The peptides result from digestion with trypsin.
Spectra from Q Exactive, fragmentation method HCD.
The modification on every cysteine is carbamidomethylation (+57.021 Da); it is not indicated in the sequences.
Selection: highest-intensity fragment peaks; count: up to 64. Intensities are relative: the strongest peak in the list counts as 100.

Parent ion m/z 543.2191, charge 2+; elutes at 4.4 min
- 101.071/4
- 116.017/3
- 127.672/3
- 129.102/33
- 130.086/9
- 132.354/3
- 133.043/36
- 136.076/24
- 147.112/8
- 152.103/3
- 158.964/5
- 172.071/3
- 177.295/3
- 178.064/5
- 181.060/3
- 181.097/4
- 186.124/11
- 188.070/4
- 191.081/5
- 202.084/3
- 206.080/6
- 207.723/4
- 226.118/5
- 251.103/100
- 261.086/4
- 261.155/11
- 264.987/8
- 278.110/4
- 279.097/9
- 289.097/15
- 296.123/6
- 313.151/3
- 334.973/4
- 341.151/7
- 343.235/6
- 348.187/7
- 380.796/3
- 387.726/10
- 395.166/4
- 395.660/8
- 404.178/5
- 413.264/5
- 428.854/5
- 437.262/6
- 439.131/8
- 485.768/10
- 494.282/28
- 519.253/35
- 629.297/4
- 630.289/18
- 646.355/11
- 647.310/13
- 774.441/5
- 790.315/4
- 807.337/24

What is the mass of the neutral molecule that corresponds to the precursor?
It is 1084.424 Da, since (m/z − 1.00728) × 2 gives that value.

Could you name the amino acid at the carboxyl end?
Residue: lysine (K).

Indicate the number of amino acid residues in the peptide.
Residue count: 9.

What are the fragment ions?
147.11 (y1); 261.16 (y2); 348.19 (y3); 519.25 (y5); 647.31 (y6); 807.34 (y7); 404.18 (y7(2+)); 279.10 (b2); 439.13 (b3); 129.10 (y1-H2O); 130.09 (y1-NH3); 629.30 (y6-H2O); 630.29 (y6-NH3); 790.32 (y7-NH3); 395.17 (y7-H2O(2+)); 395.66 (y7-NH3(2+)); 261.09 (b2-H2O); 251.10 (a2); 172.07 (GN internal); 289.10 (CQ internal); 101.07 (imm. Q); 133.04 (imm. C(cam)); 136.08 (imm. Y)

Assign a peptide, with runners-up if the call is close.
DYCQGNSNK - very high, 99%